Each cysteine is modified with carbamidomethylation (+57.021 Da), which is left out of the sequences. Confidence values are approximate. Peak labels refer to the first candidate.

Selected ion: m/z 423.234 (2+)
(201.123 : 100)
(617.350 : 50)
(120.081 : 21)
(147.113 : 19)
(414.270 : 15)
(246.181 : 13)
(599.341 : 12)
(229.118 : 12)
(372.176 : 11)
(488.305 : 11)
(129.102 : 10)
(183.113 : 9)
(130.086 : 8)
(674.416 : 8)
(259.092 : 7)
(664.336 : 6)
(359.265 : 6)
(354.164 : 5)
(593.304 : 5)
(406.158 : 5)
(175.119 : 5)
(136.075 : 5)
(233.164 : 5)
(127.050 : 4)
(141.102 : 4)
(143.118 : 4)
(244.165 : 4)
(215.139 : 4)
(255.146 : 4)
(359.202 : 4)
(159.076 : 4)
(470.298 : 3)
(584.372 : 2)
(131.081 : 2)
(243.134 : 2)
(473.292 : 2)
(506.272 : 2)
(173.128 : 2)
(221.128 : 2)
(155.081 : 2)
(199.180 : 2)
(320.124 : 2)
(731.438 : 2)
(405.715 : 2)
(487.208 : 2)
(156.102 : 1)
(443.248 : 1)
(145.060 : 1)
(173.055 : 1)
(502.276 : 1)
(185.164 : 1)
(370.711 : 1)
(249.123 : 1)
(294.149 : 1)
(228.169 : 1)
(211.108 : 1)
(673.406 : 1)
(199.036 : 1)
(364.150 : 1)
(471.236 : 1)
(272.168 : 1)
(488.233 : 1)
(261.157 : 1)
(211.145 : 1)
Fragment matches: {"y1-H2O+": 129.10, "y1-NH3+": 130.09, "y1+": 147.11, "a2+": 201.12, "b2-H2O+": 211.11, "internal LE-CO": 215.14, "y2-H2O+": 228.17, "b2+": 229.12, "internal LE": 243.13, "y2+": 246.18, "internal EE": 259.09, "internal LEE-H2O": 354.16, "y3+": 359.27, "internal LEE": 372.18, "y4-H2O+": 470.30, "b4+": 487.21, "y4+": 488.31, "y5-H2O+": 599.34, "y5+": 617.35}
ID: DLEELVK
Confidence: probable
Molecular formula: C37H64N8O14
Monoisotopic mass: 844.4542 Da

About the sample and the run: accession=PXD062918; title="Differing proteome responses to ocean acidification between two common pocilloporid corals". The origin of the sample is Stylophora pistillata. Experimental condition: material: whole body tissue; treatment: seawater pCO2 ~940 ppm; time: 62 days; medium: seawater at 28 C; method: Q Exactive HF, label-free. Digest: trypsin. Fragmentation: HCD.